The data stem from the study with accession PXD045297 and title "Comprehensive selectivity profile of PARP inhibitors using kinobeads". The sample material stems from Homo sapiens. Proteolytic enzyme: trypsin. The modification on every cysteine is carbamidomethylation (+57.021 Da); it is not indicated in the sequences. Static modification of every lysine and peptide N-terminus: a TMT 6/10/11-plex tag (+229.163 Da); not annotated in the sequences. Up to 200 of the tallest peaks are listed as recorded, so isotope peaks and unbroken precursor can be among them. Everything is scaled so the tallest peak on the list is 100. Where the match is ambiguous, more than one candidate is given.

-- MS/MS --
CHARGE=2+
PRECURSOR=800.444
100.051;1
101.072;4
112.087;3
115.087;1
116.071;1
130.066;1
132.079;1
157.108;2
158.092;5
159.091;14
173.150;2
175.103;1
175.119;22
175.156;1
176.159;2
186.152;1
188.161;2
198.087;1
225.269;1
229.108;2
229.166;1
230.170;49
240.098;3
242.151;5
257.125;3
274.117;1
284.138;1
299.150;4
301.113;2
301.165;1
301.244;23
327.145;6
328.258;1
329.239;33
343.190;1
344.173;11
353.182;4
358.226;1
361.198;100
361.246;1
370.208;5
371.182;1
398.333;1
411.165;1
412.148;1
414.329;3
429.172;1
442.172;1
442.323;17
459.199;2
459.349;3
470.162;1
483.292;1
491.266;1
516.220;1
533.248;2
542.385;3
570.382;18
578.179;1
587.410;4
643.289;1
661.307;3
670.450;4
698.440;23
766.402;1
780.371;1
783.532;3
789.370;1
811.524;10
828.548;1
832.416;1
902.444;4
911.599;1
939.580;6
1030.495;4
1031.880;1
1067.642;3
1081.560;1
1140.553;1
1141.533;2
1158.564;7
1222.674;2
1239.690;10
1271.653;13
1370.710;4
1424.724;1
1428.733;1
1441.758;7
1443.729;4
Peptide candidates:
#1 VLQQLQQGDWR [0.99]
Calculated mass: 1598.8732 Da; Matched intensity: 84%; Source protein: BMP-2-inducible protein kinase (BMP2K, Q9NSY1); Position in protein: 437-447; Observed mass: 1598.873 Da
Fragment annotation: 101.072: Q immonium | 112.087: R-NH3 immonium | 157.108: y1-H2O | 158.092: y1-NH3 | 159.091: W immonium | 175.119: y1 | 230.170: whole tag | 242.151: int. LQ | 257.125: int. QQ | 301.113: int. QGD | 301.244: a1 | 329.239: b1 | 343.190: y2-H2O | 344.173: y2-NH3 | 361.198: y2 | 370.208: int. LQQ | 414.329: a2 | 429.172: int. QQGD | 442.323: b2 | 459.199: y3-NH3 | 483.292: int. LQQL | 516.220: y4-NH3 | 533.248: y4 | 542.385: a3 | 570.382: b3 | 643.289: y5-H2O | 661.307: y5 | 670.450: a4 | 698.440: b4 | 783.532: a5 | 789.370: y6 | 811.524: b5 | 902.444: y7 | 939.580: b6 | 1067.642: b7 | 1140.553: y9-H2O | 1141.533: y9-NH3 | 1158.564: y9 | 1222.674: b9-NH3 | 1239.690: b9 | 1271.653: y10